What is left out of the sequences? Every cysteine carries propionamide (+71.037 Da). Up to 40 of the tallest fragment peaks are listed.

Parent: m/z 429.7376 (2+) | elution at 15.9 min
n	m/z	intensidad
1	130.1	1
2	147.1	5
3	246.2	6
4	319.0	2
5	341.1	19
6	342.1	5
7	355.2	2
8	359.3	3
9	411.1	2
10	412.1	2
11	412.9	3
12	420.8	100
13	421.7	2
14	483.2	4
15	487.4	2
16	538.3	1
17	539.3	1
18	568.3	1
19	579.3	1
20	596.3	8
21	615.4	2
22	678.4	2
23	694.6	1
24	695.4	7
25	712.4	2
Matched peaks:
420.8,precursor-H2O(2+)
596.3,b5-NH3
695.4,b6-NH3
246.2,y2
147.1,y1
483.2,b4-NH3
359.3,y3
355.2,b3-NH3
487.4,y4
Proposed sequence: QDQQIVK
Conf.: near certain
Other contenders: nothing close
Share of listed intensity explained: 75%; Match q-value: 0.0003; Protein match: Flagellar hook-associated protein 2 (fliD, Q18CX9); Taxon: Clostridioides difficile; Observed mass: 857.461 Da; Order taken from the database: Q1-Q3

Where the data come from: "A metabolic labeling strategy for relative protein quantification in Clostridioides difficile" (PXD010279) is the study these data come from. The sample is from Clostridioides difficile 630. Sample details: strain: 630Δerm; material: cells; extract: cytosolic protein fraction; medium: brain heart infusion (BHI) complex medium; time: late exponential phase; internal standard: 15N-labelled cells grown on 15N-CDCM. Enzymatic digestion was performed using trypsin. Recorded with CID fragmentation (instrument: LTQ Orbitrap Velos). Fragment m/z values are accurate only to about 0.5.